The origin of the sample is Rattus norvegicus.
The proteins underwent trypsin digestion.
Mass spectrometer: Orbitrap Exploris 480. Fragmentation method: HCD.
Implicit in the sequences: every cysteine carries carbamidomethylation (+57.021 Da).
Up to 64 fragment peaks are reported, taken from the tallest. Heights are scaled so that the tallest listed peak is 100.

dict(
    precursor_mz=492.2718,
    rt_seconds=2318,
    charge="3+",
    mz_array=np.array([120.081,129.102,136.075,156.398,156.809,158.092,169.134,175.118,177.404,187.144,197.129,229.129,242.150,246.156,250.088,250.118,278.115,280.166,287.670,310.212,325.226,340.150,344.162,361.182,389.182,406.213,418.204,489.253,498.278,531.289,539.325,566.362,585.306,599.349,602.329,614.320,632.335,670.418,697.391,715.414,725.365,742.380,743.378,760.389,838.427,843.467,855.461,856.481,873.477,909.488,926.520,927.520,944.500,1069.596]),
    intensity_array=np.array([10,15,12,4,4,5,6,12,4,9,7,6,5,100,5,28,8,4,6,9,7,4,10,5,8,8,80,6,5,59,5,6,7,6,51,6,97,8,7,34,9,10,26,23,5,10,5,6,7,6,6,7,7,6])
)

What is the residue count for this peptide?
Length: 13 residues.

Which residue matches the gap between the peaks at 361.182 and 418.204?
Gap of 57.022 observed, consistent with residue mass 57.021 for glycine (G).

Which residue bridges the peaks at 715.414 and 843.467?
The separation is 128.053, consistent with glutamine (Q) at residue mass 128.059.

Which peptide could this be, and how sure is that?
NYKPVLQTIGDAR
P(correct): 0.99

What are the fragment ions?
mz,ion
136.08,immonium Y
158.09,y1-NH3
169.13,PV-CO internal
175.12,y1
197.13,PV internal
229.13,y2-NH3
242.15,LQ internal
246.16,y2
250.12,a2
278.12,b2
310.21,PVL internal
325.23,KPV internal
361.18,y3
389.18,b3-NH3
418.20,y4
531.29,y5
585.31,b5-NH3
599.35,y11^2+
602.33,b5
614.32,y6-H2O
632.34,y6
715.41,b6
742.38,y7-H2O
760.39,y7
843.47,b7
855.46,y8-H2O
873.48,y8
1069.60,y10

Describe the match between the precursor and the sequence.
The theoretical m/z is 492.2719, which gives an error of -0.3 ppm.

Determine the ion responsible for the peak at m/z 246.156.
The ion y2 gives the peak at m/z 246.156; it corresponds to the last 2 residues (AR), charge 1+.

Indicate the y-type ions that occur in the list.
y1, y2, y3, y4, y5, y6, y7, y8, y10 and y11.

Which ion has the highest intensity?
The identity of the m/z 246.156 peak is y2: the last 2 residues (AR), charge 1+.